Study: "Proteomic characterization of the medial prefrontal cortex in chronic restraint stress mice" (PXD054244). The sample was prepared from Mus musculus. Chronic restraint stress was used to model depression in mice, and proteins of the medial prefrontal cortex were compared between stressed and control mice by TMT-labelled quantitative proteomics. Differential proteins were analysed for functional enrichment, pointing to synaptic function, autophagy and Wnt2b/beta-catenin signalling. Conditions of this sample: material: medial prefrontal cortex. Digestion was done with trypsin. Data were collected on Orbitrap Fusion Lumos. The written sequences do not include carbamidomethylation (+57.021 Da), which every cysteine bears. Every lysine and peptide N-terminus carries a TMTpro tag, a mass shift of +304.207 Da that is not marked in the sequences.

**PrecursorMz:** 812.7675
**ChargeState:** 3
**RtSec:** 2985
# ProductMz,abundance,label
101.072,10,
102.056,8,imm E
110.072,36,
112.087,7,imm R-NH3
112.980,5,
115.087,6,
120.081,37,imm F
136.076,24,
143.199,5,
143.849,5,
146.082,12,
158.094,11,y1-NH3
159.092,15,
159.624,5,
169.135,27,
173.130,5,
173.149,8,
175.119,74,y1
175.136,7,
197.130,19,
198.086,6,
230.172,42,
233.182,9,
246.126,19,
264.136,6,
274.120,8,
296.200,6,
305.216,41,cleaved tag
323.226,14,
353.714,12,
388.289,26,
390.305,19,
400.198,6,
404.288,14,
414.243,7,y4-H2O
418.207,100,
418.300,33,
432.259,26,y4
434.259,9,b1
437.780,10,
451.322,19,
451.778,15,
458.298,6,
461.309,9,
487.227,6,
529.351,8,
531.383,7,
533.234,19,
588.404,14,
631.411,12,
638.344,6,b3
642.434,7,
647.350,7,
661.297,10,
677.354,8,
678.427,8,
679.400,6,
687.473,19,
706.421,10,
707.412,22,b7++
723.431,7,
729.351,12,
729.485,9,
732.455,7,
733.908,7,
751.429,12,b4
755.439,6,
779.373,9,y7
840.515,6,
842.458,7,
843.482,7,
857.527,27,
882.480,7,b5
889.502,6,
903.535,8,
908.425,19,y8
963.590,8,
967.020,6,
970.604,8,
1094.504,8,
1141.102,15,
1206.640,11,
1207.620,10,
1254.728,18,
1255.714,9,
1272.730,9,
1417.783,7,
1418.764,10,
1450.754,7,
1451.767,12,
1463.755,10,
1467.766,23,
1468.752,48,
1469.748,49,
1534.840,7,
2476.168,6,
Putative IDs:
1. EFGIMVKDEMTDVTGR | 0.99
Mods: only the fixed ones
Formula: C93[13C]14H176N22[15N]4O33S2
Precursor mass error: +5.0 ppm
Bond coverage: 9 of 15
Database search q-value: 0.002
Measured neutral mass: 2435.281 Da
Order not shown by the fragments: F2-G3, V6-K7, M10-D12, V13-G15